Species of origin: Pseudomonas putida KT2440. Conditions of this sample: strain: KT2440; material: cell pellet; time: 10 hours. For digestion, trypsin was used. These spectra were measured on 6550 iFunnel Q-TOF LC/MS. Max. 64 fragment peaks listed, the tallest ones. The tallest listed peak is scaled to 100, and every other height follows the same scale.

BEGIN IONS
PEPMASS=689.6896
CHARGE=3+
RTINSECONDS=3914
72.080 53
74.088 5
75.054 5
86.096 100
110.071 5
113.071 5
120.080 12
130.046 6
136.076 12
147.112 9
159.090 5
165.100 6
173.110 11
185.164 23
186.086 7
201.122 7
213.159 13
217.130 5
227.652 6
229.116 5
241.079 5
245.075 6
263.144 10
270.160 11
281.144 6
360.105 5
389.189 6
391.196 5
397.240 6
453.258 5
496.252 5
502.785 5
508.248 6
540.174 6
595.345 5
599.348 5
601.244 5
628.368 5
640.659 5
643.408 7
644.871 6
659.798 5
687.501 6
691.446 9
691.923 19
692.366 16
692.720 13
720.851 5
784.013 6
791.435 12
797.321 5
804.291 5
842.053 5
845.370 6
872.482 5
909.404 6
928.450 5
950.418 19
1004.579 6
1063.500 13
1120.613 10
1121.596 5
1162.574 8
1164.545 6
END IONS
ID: VLSTVQYLVLDEADEMLK with an M+1 precursor, probability 55% or VLQTVNHLVLDEADEMLK, probability 30%
Neutral mass: 2066.047 Da (M+1 peak)
What each peak is, taking the likeliest candidate: 147.112 y1; 950.418 y8; 1063.500 y9; 1162.574 y10; 213.159 b2; 628.368 b6; 791.435 b7; 185.164 a2; 201.122 int LS; 245.075 int DE; 391.196 int VQY; 72.080 imm(V); 86.096 imm(L/I); 136.076 imm(Y)